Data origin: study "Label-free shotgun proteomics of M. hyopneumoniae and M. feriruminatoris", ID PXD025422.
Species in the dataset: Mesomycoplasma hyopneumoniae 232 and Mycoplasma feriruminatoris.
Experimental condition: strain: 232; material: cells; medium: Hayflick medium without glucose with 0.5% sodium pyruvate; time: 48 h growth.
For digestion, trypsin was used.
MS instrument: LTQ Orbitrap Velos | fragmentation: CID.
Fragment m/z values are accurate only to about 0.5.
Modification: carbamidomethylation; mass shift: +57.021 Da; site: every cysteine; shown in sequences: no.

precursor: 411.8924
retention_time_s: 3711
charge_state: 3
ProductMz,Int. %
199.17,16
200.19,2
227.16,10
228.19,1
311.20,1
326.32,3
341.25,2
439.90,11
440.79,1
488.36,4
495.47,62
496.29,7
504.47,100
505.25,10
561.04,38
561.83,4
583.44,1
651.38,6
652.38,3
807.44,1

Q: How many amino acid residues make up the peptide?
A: 11 residues long.

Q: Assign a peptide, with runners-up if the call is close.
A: {"LLEAGVYFGHK": "99%"}

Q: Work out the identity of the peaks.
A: y3 = 341.25 | y4 = 488.36 | y5 = 651.38 | y5(2+) = 326.32 | y7 = 807.44 | y8(2+) = 439.90 | y9(2+) = 504.47 | y10(2+) = 561.04 | b2 = 227.16 | b6 = 583.44 | y9-H2O(2+) = 495.47 | a2 = 199.17 | y5+i = 652.38

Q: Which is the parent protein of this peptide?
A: Small ribosomal subunit protein uS2 (rpsB, Q601Z3, Mesomycoplasma hyopneumoniae), residues 41 to 51.

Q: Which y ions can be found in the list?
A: y3, y4, y5, y7, y8, y9 and y10.